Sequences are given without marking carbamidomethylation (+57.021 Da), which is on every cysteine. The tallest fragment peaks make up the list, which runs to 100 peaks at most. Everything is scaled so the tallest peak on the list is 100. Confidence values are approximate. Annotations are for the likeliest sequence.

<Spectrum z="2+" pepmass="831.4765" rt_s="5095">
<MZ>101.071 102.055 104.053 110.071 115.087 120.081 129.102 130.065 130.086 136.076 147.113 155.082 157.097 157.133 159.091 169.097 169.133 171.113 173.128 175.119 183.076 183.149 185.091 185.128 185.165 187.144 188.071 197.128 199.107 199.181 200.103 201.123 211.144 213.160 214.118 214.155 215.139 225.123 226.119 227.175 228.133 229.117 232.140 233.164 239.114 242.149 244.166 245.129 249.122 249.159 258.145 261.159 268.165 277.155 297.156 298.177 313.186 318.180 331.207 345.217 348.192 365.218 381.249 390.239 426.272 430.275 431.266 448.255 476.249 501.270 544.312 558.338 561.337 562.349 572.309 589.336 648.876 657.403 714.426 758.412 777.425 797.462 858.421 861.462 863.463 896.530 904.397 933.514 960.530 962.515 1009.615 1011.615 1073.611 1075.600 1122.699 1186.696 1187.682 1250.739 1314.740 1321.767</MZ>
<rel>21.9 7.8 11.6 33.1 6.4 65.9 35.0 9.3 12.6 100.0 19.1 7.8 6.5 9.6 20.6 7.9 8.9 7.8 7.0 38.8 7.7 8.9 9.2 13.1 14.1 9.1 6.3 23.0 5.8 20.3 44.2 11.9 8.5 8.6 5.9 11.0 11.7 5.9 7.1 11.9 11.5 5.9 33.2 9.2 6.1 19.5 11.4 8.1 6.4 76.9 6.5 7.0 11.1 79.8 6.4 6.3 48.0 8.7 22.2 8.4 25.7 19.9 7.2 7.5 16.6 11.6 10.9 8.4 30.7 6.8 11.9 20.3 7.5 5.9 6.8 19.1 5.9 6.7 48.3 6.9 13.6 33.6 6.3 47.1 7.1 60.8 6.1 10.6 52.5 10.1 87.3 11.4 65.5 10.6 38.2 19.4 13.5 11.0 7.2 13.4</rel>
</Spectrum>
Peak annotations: y1 = 175.12, y2 = 232.14, y3 = 331.21, y4 = 430.28, y5 = 558.34, y6 = 657.40, y7 = 714.43, y8 = 861.46, y9 = 960.53, y10 = 1073.61, y11 = 1186.70, y12 = 1314.74, b2 = 277.16, b3 = 348.19, b4 = 476.25, b5 = 589.34, y8-CH4SO = 797.46, y9-CH4SO = 896.53, y10-CH4SO = 1009.62, y11-CH4SO = 1122.70, b5-NH3 = 572.31, a2 = 249.16, a4 = 448.26, a5 = 561.34, int. LAQ = 313.19, int. LAQI = 426.27, imm(Q) = 101.07, imm(M) = 104.05, imm(Y) = 136.08
Top hit: YLAQIIVM(ox)GVQVVGR
Confidence in the match: 0.99
Runners-up: none close
PTMs: oxidation on M8
Molecular formula: C75H128N20O20S
Cleavages seen: 13 of 14
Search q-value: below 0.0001
Neutral mass: 1660.938 Da
Residues the ladder does not order: Y1-L2

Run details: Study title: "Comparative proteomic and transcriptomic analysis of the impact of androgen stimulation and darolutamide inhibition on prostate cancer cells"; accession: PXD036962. This sample is of Homo sapiens origin. Sample details: strain: VCaP; material: prostate cancer cell line. Digested with trypsin. Recorded with HCD fragmentation (instrument: Q Exactive Plus).